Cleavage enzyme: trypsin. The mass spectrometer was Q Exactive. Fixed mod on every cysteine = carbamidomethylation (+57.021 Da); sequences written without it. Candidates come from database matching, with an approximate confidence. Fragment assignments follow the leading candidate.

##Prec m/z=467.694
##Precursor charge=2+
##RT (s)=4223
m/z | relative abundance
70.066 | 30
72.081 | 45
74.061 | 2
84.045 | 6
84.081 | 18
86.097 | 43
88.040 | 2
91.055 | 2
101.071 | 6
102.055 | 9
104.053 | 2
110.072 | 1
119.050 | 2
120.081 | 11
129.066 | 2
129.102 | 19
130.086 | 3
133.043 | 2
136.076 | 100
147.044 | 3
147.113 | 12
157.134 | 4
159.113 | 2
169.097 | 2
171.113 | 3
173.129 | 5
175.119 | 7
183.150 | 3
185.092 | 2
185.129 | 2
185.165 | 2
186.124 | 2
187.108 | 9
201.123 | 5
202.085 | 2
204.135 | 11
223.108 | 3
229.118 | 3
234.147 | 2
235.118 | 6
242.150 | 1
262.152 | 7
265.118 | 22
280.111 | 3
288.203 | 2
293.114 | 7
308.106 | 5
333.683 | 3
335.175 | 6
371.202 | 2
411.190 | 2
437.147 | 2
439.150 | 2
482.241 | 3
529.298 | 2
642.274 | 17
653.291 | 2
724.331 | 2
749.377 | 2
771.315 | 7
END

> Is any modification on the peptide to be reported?
No modification to report.

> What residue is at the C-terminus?
Residue: lysine (K).

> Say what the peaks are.
y(1) +K (147.11) | y(2) +G (204.14) | y(3) +M (335.18) | y(4) +F (482.24) | y(5) +C (642.27) | y(6) +E (771.32) | b(2) +YE (293.11) | y(1)-H2O (129.10) | y(1)-NH3 (130.09) | y(2)-H2O (186.12) | y(2)-NH3 (187.11) | a(2) (265.12) | internal CF-CO (280.11) | internal CF (308.11) | internal ECF (437.15) | internal CFM (439.15) | imm. E-H2O (84.05) | imm. K-NH3 (84.08) | imm. E (102.06) | imm. M (104.05) | imm. F (120.08) | imm. C(cam) (133.04) | imm. Y (136.08)

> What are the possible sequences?
1. YECFMGK	confident, 99%

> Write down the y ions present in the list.
y1, y2, y3, y4, y5 and y6.

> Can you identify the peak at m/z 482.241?
The m/z 482.241 peak is y(4), meaning the last 4 residues (FMGK), charge 1+.

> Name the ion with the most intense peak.
m/z 136.076 corresponds to imm. Y, i.e. the immonium ion of tyrosine.